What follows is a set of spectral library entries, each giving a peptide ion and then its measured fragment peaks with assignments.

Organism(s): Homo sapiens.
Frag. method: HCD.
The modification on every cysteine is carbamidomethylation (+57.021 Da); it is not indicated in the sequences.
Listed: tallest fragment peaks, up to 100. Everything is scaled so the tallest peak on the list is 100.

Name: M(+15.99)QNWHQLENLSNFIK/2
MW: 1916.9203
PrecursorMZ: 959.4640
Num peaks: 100
136.075 10
141.055 3
147.113 22 y_1
155.070 18
155.081 4
159.091 5 Imm-W
165.069 9
187.144 4
212.103 11 b_2-CH4SO
233.164 10 internal FI-CO
242.639 4
259.073 3 b_2-NH3
260.196 25 y_2
261.159 11 internal FI
262.118 4 internal NF
276.101 26 b_2
326.145 5 b_3-CH4SO
349.151 4 internal SNF
374.243 4
375.204 3 internal NFI
390.144 22 b_3
407.265 21 y_3
521.309 17 y_4
548.232 9 a_4
576.215 15 b_4
599.253 16 b_9++
608.343 26 y_5
609.337 4
641.804 4
649.285 9 b_5-CH4SO
655.800 13 b_10++
656.303 14 b_10++ 13C
671.858 11 y_11++
685.291 14 a_5
690.311 3 b_11-H2O++
690.809 11 b_11-NH3++
699.315 4 b_11++
713.283 13 b_5
721.425 8 y_6
730.315 4
747.327 9 b_12-H2O++
747.833 12 b_12-NH3++
756.352 13 b_12++
765.403 4
777.346 9 b_6-CH4SO
797.873 9
813.377 3
821.906 13 y_13++
822.419 13
829.873 15 b_13++
830.372 18 b_13++ 13C
835.474 17 y_7
841.342 14 b_6
864.411 3
878.433 4
886.434 4
890.422 5 b_7-CH4SO
891.432 12
905.450 4
905.935 4
910.451 10
913.961 9
918.471 5
918.959 21
927.467 74 prec-CH4SO++
927.969 100 prec-CH4SO++ 13C
929.444 3
936.446 4
941.953 8
950.457 4 prec-H2O++
950.960 23 prec-NH3++
954.430 12 b_7
964.503 20 y_8
1019.478 5
1025.561 5
1061.571 3
1077.600 26 y_9
1083.474 13 b_8
1188.628 15 y_10-NH3
1197.501 8 b_9
1198.524 3
1205.650 30 y_10
1216.588 3
1235.624 4
1246.600 4 b_10-CH4SO
1247.610 9
1310.594 10 b_10
1325.679 4 y_11-NH3
1342.709 41 y_11
1419.698 3
1447.670 3 b_12-CH4SO
1511.691 7 b_12
1512.679 9
1528.796 10 y_12
1578.712 3
1594.737 3 b_13-CH4SO
1595.731 4 b_13-CH4SO 13C
1642.799 3
1643.830 4
1658.753 10 b_13
Chance of being right: 0.99

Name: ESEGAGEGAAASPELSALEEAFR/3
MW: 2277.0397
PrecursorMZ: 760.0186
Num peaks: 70
110.275 3
110.923 4
120.031 3
120.081 7 Imm-F
122.138 3
129.102 3
130.050 4
135.853 3
137.527 4
148.112 10
168.717 3
175.120 32 y_1
176.106 6
183.149 5
187.071 26 internal EG
189.086 5 a_2
199.070 6 b_2-H2O
199.107 26 internal PE-CO
199.180 39
200.161 4
215.139 7 internal EL-CO
217.082 4 b_2
227.102 68 internal PE
227.174 9
243.134 5 internal EL
254.150 5
256.090 4
292.806 4
296.123 6 internal SPE-H2O
297.118 4
301.057 4
310.103 6
313.119 4
314.133 10 internal SPE
319.593 4
322.186 42 y_2
328.112 6 b_3-H2O
340.186 25 internal PEL
385.135 31 b_4-H2O
389.178 33
393.221 40 y_3
407.193 10
409.207 9 y_7-H2O++
456.173 22 b_5-H2O
460.214 9
480.242 8
491.279 10
522.264 57 y_4
587.354 6
604.369 9
622.312 5 y_11-H2O++
624.224 7
631.328 7 y_11++
642.238 6 b_7-H2O
651.307 83 y_5
717.258 6 b_8
722.211 5
752.282 6
764.390 100 y_6
770.297 22 b_9-H2O
788.308 9 b_9
814.501 59
835.429 56 y_7
859.338 8 b_10
881.412 6
885.538 29
922.464 72 y_8
947.908 6
1035.543 37 y_9
1261.637 17 y_11
Chance of being right: 0.99

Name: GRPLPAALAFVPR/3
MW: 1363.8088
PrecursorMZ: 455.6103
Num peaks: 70
95.421 1
110.071 2
115.087 2
120.081 22 Imm-F
123.391 1
128.381 1
129.103 7
129.114 2 Imm-R
140.082 2
141.102 2 internal PA-CO
147.113 5
157.108 1 y_1-H2O
157.134 14 internal AL-CO
158.093 1 y_1-NH3
167.693 1
169.097 2 internal PA
175.119 12 y_1
183.149 6 internal PL-CO
185.129 8 internal AL
191.118 7 internal AF-CO
197.104 2 b_2-NH3
199.180 5
201.618 1
211.144 5 internal PL
212.141 2
214.130 3 b_2
219.113 7 internal AF
219.149 6
227.175 3
247.167 4
255.145 27 y_2-NH3
258.942 1
261.163 12 b_5++
272.172 33 y_2
282.684 2
296.682 8 b_6++
318.203 6
319.194 2
332.200 23 b_7++
353.224 2
354.216 2 y_3-NH3
367.723 2
371.241 23 y_3
374.746 3
388.743 10 b_8++
396.269 3 a_4
403.216 8
422.226 1
424.265 17 b_4
453.257 2
518.308 94 y_4
564.360 9 a_6
566.340 2
573.319 2
589.345 93 y_5
592.267 2
592.357 39 b_6
635.398 34 a_7
663.393 100 b_7
665.392 3
679.424 2
702.427 21 y_6
748.481 10 a_8
773.468 7 y_7
776.478 13 b_8
790.399 2
819.521 3 a_9
844.494 2 y_8
847.513 6 b_9
1065.779 2
Chance of being right: 0.99

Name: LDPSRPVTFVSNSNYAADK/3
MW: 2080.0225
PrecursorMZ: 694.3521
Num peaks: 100
110.072 11
120.081 42 Imm-F
129.103 20 y_1-H2O
130.087 7 y_1-NH3
136.076 12 Imm-Y
147.113 12 y_1
157.134 7
169.134 5 internal PV-CO
175.120 12
183.113 26
185.166 7
186.124 5
187.108 3 internal VS
197.129 6 internal PV
201.124 34 a_2
202.083 12 internal SN
216.098 8
219.150 6
226.120 4
229.119 33 b_2
244.131 5 y_2-H2O
249.124 8 internal TF
262.141 19 y_2
283.141 7
285.167 5
288.204 47
310.681 5
319.686 10
333.178 20 y_3
341.194 16 internal PSR
379.223 9
384.216 5
393.221 15
404.215 23 y_4
408.191 4
413.227 5
428.757 7
442.756 9
474.268 5
476.708 5 y_9-NH3++
486.274 8
493.277 5
498.271 5 b_9-H2O++
507.279 11 b_9++
509.319 4
527.309 5
537.317 10 internal PSRPV
543.309 6
548.803 5
557.314 6
567.281 17 y_5
569.303 3 b_5
612.968 5
620.357 17
626.816 7
638.367 28 internal PSRPVT
643.374 5
658.420 10
681.319 16 y_6
718.337 10
741.402 6
757.437 14
765.419 6 b_7
768.353 35 y_7
785.434 52
787.429 4
796.407 4
848.458 6 b_8-H2O
853.916 5
855.403 7
856.513 11
865.360 8 y_8-NH3
866.488 13 b_8
867.481 6
878.438 7 y_16++
882.394 30 y_8
884.511 22
886.485 7
900.458 6
917.960 7 y_17-H2O++
918.457 21 y_17-NH3++
926.966 100 y_17++
951.423 6 y_9-H2O
952.403 23 y_9-NH3
969.429 88 y_9
972.536 5
972.974 11
984.482 9 y_18++
985.522 8
986.545 6
1013.546 29 b_9
1051.482 5 y_10-NH3
1068.500 16 y_10
1069.517 9
1078.460 4
1079.445 4
1085.583 6
1086.612 3
1112.618 8 b_10
1174.597 5
Chance of being right: 0.99